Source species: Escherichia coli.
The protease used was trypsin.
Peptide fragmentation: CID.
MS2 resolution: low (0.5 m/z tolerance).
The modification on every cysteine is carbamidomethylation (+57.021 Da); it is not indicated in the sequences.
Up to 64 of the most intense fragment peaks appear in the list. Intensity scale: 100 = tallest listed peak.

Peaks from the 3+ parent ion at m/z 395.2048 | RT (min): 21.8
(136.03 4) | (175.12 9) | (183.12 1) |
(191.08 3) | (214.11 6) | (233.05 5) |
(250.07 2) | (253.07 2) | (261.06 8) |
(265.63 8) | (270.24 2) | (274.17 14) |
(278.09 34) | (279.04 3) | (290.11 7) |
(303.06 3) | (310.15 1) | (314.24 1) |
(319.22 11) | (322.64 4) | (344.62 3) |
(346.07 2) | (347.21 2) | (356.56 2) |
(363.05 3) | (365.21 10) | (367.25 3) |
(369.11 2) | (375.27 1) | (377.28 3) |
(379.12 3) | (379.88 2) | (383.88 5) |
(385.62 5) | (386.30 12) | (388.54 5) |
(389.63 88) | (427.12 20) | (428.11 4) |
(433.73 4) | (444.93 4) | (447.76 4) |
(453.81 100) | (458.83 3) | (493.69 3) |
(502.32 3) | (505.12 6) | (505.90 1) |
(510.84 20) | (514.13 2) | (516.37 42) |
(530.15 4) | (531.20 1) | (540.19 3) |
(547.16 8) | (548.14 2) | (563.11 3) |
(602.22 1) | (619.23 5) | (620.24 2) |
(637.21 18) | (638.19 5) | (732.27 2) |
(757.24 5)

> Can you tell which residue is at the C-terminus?
R, arginine.

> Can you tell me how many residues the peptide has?
It contains 9 residues.

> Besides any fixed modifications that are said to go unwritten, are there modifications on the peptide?
Yes, it has dioxidation on M1.

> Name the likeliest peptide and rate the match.
M[Dioxidation]NIRPLHDR, probability 0.90

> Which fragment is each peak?
y(1) 175.12, y(2) 290.11, y(3) 427.12, y(4) 540.19, y(5) 637.21, y(5)^2 319.22, y(7)^2 453.81, y(8)^2 510.84, b(2) 278.09, b(4) 547.16, b(4)^2 274.17, b(5)^2 322.64, b(6) 757.24, b(6)^2 379.12, b(7)^2 447.76, b(8)^2 505.12, a(1) 136.03, a(3) 363.05, y(3) 13C 428.11, b(4) 13C 548.14, y(5) 13C 638.19

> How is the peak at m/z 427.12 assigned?
m/z 427.12 is assigned as y(3), that is, the last 3 residues (HDR), charge 1+.

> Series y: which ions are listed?
y1, y2, y3, y4, y5, y7 and y8.

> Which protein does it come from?
Co-chaperonin GroES (groES, P0A6G1), residues 1 to 9.